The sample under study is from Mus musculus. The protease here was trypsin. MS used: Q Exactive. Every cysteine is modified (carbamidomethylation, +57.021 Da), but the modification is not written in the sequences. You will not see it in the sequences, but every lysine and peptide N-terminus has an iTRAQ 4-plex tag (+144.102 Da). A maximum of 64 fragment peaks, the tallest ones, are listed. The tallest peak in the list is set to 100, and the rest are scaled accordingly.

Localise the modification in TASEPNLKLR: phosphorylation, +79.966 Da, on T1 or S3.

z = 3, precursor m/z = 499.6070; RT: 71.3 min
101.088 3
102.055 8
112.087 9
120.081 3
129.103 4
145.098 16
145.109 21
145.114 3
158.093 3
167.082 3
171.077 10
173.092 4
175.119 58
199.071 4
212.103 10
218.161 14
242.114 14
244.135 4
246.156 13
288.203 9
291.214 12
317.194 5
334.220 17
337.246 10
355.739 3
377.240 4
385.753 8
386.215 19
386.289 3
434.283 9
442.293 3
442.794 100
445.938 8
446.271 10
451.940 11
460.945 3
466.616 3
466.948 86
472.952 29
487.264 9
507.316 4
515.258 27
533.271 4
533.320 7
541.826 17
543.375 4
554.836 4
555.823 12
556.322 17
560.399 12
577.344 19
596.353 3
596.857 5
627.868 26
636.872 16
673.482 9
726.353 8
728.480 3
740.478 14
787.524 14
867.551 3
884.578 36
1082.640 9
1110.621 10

The modification is on S3: TAS[Phospho]EPNLKLR. Compatible with b1 at 246.156 and b2 at 317.194: S3. Not compatible: T1.

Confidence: 0.99
Fragment ions: 175.119 -> y1 +R; 288.203 -> y2 +L; 560.399 -> y3 +K; 673.482 -> y4 +L; 337.246 -> y4²⁺; 787.524 -> y5 +N; 884.578 -> y6 +P; 442.794 -> y6²⁺; 507.316 -> y7²⁺ +E; 246.156 -> b1 +T; 317.194 -> b2 +A; 158.093 -> y1-NH3; 543.375 -> y3-NH3; 385.753 -> y5-NH3²⁺; 867.551 -> y6-NH3; 434.283 -> y6-NH3²⁺; 1082.640 -> y8-H3PO4; 541.826 -> y8-H3PO4²⁺; 577.344 -> y9-H3PO4²⁺; 386.215 -> b3-H3PO4; 515.258 -> b4-H3PO4; 726.353 -> b6-H3PO4; 556.322 -> b8-H3PO4²⁺; 218.161 -> a1; 466.948 -> parent-H3PO4³⁺; 212.103 -> internal PN; 386.289 -> internal LK; 102.055 -> imm(E); 112.087 -> imm(R-NH3); 145.109 -> intact tag